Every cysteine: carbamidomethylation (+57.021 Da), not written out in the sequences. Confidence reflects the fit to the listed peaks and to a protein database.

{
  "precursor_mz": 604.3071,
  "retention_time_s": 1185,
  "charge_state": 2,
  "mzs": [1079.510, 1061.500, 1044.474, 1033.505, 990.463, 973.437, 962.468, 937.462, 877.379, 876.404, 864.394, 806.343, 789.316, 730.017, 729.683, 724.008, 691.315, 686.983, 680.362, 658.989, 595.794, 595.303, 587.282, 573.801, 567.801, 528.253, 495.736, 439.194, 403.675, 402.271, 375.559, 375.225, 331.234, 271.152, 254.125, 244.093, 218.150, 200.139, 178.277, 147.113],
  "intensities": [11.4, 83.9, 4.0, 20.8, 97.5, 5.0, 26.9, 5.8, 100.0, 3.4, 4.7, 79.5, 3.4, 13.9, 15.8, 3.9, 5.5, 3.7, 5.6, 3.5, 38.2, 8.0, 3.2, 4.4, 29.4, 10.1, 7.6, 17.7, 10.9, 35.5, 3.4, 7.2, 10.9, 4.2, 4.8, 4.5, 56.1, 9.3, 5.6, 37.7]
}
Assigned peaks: 147.113 (y1), 200.139 (y2-H2O), 218.150 (y2), 254.125 (b2-NH3), 271.152 (b2), 331.234 (y3), 402.271 (y4), 403.675 (b6²⁺), 439.194 (b7²⁺), 495.736 (b8²⁺), 528.253 (b4), 595.303 (precursor-H2O²⁺), 595.794 (precursor-NH3²⁺), 680.362 (y6), 691.315 (b5), 789.316 (b6-NH3), 806.343 (b6), 877.379 (b7), 937.462 (y8), 962.468 (a8), 973.437 (b8-NH3), 990.463 (b8), 1033.505 (a9), 1044.474 (b9-NH3), 1061.500 (b9)
Ranking: {"NRQEYDALAK": "99%"}
Chemical formula: C51H82N16O18; Monoisotopic mass: 1206.5993 Da; Precursor mass error: +0.3 ppm; Explained intensity: 85%; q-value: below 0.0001; Residues the ladder does not order: N1-R2, Q3-E4

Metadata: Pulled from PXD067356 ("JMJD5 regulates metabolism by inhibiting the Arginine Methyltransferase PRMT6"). Organisms in this study: Homo sapiens and Mus musculus. Sample details: genotype: JMJD5 catalytically dead mutant. Protease used: trypsin. Setup: Orbitrap Fusion Lumos, HCD.